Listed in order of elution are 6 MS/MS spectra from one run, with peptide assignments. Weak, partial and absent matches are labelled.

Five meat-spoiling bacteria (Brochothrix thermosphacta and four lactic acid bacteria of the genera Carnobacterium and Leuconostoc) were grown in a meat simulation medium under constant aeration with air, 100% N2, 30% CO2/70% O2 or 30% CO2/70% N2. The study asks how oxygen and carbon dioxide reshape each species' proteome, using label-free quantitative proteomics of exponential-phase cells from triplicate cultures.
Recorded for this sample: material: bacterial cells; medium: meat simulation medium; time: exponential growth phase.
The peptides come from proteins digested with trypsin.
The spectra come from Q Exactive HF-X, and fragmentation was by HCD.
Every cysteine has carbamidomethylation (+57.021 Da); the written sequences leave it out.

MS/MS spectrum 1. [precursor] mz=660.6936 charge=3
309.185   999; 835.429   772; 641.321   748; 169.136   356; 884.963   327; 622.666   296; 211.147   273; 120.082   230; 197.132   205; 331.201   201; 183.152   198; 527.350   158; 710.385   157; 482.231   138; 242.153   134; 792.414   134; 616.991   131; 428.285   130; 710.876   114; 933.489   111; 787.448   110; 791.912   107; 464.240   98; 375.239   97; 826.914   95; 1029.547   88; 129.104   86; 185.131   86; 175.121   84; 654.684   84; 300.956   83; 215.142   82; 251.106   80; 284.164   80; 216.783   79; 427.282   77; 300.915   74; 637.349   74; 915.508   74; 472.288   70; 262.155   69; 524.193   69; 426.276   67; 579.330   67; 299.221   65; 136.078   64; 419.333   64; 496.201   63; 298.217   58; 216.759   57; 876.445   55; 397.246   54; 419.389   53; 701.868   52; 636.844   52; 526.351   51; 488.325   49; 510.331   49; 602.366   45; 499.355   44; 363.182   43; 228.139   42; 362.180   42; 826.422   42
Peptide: LPVSYFDKNQQGNILSR with an M+1 precursor [very high, 99%]
Modified residues: none | Elemental formula: C88H139N25O27 | Cleavages seen: 15 of 16 | Residues whose order the peaks leave open: Q11-G12
Assigned peaks: y1 +R (175.121), y2 +S (262.155), y3 +L (375.239), y4 +I (488.325), y5 +N (602.366), y7 +QG (787.448), y8 +Q (915.508), y9 +N (1029.547), y10^2 +K (579.330), y11^2 +D (636.844), y12^2 +F (710.385), y13^2 +Y (791.912), y14^2 +S (835.429), y15^2 +V (884.963), y16^2 +P (933.489), y16^3 (622.666), b2 +LP (211.147), b4 +VS (397.246), y12-17^2 (701.868), y14-18^2 (826.422), y14-17^2 (826.914), y15-17^2 (876.445), a2 (183.152), precursor-17^3 (654.684), internal-PVS (284.164), immonium F (120.082), immonium Y (136.078), y11^2 13C (637.349), y13^2 13C (792.414)

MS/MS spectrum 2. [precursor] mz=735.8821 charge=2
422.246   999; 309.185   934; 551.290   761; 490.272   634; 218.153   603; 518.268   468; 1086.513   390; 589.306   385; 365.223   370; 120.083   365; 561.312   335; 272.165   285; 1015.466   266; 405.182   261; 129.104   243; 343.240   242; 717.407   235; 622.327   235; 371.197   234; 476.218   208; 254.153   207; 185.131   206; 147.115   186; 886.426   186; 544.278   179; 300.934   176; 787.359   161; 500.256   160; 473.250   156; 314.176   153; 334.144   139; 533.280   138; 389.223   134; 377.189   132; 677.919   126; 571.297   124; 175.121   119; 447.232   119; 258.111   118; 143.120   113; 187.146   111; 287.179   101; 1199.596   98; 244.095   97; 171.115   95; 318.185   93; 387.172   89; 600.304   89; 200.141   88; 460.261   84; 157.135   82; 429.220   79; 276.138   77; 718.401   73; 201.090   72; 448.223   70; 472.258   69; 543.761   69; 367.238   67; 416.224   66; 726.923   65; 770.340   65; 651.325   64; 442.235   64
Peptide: GLTLAEVW(+31.99)EQHR [high, 85%]; or another sequence or form [very low, 15%]
Modified residues: dioxidation on W8 | Elemental formula: C64H99N19O21 | Cleavages seen: 7 of 11 | Species: Carnobacterium maltaromaticum | Residues whose order the peaks leave open: G1-L2, W8-H11
Assigned peaks: y1 +R (175.121), y5 (787.359), y6 +V (886.426), y7 +E (1015.466), y8 +A (1086.513), y8^2 (543.761), y9 +L (1199.596), y9^2 (600.304), b2 +GL (171.115), b3 +T (272.165), y5-17 (770.340), b3-18 (254.153), b4-18 (367.238), a2 (143.120)

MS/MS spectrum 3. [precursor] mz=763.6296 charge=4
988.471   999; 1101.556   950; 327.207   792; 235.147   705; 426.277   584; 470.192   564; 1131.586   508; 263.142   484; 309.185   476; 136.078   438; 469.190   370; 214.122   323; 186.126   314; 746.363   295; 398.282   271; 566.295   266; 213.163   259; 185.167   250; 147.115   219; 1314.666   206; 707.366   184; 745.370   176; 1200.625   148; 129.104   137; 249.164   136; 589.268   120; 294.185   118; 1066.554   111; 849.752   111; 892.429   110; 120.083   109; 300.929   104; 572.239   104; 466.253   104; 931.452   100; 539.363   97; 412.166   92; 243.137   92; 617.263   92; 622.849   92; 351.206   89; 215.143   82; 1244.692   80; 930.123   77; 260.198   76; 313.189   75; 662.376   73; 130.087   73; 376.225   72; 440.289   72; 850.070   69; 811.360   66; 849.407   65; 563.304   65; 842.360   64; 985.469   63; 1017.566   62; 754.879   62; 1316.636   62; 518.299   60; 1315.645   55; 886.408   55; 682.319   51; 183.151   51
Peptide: VYIEGNDEGTEEKDNILPDMEKGDLVK with an M+1 precursor [low, 55%]; or another sequence or form [low, 45%]
Assigned peaks: y1 +K (147.115), y10 (1131.586), y10^2 (566.295), y23^3 (849.407), y24^3 +E (892.429), y25^3 +I (930.123), b2 +VY (263.142), b3 +I (376.225), y1-18 (129.104), y1-17 (130.087), a2 (235.147), immonium Y (136.078)

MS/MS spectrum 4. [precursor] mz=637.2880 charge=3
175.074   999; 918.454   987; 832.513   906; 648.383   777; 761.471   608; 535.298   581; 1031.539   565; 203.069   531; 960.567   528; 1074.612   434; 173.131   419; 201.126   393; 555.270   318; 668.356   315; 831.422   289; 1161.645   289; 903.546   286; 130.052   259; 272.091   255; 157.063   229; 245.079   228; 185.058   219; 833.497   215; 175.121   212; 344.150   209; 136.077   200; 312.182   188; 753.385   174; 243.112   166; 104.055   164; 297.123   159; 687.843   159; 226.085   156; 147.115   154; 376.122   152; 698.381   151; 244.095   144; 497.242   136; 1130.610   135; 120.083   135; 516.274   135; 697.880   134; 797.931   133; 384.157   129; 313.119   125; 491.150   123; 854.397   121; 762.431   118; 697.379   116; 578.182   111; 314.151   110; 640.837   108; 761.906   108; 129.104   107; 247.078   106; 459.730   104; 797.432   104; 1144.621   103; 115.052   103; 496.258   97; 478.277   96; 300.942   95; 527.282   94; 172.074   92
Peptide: DSSDMDEVISYLNEHR [very high, 99%]
Modified residues: none | Elemental formula: C78H120N22O32S | Cleavages seen: 10 of 15 | Species: Carnobacterium maltaromaticum | Residues whose order the peaks leave open: D1-S2, S3-M5, D6-E7, N13-E14
Assigned peaks: y1 +R (175.121), y2 +H (312.182), y4 +NE (555.270), y5 +L (668.356), y6 +Y (831.422), y7 +S (918.454), y7^2 (459.730), y8 +I (1031.539), y8^2 (516.274), y9 +V (1130.610), y11^2 +DE (687.843), y14^2 +SDM (854.397), b2 +DS (203.069), b2-18 (185.058), b3-18 (272.091), a2 (175.074), internal-DEV (344.150), internal-MDE (376.122), internal-DMDE (491.150), immonium M (104.055), immonium Y (136.077)

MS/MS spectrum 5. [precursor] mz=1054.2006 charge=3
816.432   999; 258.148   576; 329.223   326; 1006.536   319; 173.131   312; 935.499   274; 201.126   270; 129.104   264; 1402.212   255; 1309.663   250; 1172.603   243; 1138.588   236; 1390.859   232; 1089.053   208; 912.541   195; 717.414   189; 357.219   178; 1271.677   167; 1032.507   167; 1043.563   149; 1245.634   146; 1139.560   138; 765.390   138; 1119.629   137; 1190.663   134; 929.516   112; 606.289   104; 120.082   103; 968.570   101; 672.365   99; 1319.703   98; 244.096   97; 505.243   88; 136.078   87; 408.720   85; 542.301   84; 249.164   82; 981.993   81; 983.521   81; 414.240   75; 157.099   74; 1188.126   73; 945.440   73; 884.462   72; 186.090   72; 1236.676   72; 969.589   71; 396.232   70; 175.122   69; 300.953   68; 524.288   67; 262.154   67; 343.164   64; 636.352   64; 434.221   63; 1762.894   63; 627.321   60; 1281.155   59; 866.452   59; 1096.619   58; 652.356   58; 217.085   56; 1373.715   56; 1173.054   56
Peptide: SELKDVTYDQATFDQFVENLPLTNESR with an M+1 precursor [low, 55%]; or SELKDVTYDQ(+0.98)ATFDQFVENLPLTNESR [very low, 20%]; or SELKDVTYDQATFDQ(+0.98)FVENLPLTNESR [very low, 15%]
Species: Carnobacterium maltaromaticum
Assigned peaks under the best match: y1 +R (175.122), y2 +S (262.154), y4 +NE (505.243), y5 +T (606.289), y7 +PL (816.432), y7^2 (408.720), y8 +L (929.516), y9 +N (1043.563), y10 +E (1172.603), y11 +V (1271.677), b2 +SE (217.085), b6 (672.365), y13-17^2 (765.390), y17-18^2 (981.993), internal-VEN (343.164), internal-LKD (357.219), immonium F (120.082), immonium Y (136.078)

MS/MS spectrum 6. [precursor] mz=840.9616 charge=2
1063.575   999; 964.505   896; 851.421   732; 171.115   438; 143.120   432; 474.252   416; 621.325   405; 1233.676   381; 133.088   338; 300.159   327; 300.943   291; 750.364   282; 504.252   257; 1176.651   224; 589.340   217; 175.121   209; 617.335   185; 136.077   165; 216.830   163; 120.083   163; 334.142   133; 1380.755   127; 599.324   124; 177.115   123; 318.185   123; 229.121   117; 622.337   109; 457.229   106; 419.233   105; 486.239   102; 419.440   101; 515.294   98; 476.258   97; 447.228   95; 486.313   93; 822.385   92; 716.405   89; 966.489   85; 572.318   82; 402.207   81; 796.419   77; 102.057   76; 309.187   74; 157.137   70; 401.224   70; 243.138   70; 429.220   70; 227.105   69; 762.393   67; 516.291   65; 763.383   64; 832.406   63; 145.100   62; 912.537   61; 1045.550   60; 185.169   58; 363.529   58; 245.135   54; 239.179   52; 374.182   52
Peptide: GIEFGIVLTEFPAMR with an M+1 precursor [very high, 99%]
Modified residues: none | Elemental formula: C78H122N18O21S | Cleavages seen: 11 of 14 | Species: Carnobacterium maltaromaticum | Residues whose order the peaks leave open: G1-I2, P12-M14
Assigned peaks: y1 +R (175.121), y4 +PAM (474.252), y5 +F (621.325), y6 +E (750.364), y7 +T (851.421), y8 +L (964.505), y9 +V (1063.575), y10 +I (1176.651), y11 +G (1233.676), y12 +F (1380.755), b2 +GI (171.115), b3 +E (300.159), b4 +F (447.228), b5 +G (504.252), b6 +I (617.335), b7 +V (716.405), y4-17 (457.229), y9-18 (1045.550), b4-18 (429.220), b5-18 (486.239), b6-18 (599.324), b9-18 (912.537), a2 (143.120), a4 (419.233), a5 (476.258), a6 (589.340), internal-IE (243.138), internal-FGI (318.185), internal-EFG (334.142), immonium E (102.057), immonium F (120.083)